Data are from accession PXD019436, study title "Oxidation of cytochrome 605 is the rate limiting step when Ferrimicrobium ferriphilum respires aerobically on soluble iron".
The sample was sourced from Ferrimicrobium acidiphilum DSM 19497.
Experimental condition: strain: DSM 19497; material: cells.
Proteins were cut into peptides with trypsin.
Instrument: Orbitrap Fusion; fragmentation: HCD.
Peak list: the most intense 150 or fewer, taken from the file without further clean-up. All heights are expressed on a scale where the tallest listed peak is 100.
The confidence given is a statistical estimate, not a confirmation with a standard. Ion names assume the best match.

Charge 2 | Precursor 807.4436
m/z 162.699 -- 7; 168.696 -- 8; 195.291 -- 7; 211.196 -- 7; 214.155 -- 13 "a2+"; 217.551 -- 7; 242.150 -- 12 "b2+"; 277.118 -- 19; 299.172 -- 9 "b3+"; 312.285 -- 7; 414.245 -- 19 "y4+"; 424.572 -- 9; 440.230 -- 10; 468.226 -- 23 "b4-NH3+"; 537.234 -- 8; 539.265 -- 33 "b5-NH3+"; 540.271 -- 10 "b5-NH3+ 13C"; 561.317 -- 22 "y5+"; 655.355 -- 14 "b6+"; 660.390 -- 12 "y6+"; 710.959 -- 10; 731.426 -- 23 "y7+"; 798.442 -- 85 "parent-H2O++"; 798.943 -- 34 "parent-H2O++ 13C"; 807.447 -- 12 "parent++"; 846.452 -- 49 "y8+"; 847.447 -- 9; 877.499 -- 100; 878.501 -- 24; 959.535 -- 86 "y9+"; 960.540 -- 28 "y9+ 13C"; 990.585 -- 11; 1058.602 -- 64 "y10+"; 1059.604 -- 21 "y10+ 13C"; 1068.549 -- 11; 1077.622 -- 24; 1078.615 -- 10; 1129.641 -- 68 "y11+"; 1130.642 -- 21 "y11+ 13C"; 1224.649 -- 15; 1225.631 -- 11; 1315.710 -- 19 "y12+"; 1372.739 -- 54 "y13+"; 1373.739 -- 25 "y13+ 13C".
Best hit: QLGWAVLDAVFPAAR [very high, 99%]
Formula: C76H116N20O19 | Bond coverage: 10 of 14 | Measured neutral mass: 1612.873 Da | Order not fixed by the main ion series: Q1-L2, P12-R15
Apparently also in the isolation window: FEIM[Oxidation]SIPTLMLFR/2 at m/z 807.42, with b2+ 277.118, y7+ 877.499, y8+ 990.585, y9+ 1077.622, y10+ 1224.649